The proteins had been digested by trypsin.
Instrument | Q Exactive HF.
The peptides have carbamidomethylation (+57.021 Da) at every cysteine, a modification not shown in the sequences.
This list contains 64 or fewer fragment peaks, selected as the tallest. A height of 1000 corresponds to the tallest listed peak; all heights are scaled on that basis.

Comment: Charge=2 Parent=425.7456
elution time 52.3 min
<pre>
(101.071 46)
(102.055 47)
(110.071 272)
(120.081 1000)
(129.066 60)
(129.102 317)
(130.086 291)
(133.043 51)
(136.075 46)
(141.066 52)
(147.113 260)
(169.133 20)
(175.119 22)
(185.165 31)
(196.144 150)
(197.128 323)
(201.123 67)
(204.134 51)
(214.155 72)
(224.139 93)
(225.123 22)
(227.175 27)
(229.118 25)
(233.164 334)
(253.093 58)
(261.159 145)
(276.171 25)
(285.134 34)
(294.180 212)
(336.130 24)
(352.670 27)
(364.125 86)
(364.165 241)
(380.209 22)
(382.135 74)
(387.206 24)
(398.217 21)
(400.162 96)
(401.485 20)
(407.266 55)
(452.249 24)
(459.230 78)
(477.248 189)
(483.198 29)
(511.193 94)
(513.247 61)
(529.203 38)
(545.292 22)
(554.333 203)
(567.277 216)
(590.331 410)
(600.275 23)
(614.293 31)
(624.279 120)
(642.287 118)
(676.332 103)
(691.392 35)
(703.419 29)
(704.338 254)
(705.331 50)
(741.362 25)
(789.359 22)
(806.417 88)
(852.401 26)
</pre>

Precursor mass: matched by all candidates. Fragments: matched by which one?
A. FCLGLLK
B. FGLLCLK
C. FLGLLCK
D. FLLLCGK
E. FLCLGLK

Best fit: D
A count of matched b and y ions gives 2 for A, 2 for B, 4 for C, 7 for D and 4 for E.

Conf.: secure
Interpreted peaks: 147.113 [y1], 204.134 [y2], 364.165 [y3], 477.248 [y4], 590.331 [y5], 703.419 [y6], 261.159 [b2], 129.102 [y1-H2O], 130.086 [y1-NH3], 233.164 [a2], 227.175 [internal-LL], 387.206 [internal-LLC], 120.081 [imm(F)], 133.043 [imm(C(cam))]
Probably mixed in: QLVEDHFLFK [z=3] - 294.180 [y2], 407.266 [y3], 554.333 [y4], 691.392 [y5], 806.417 [y6]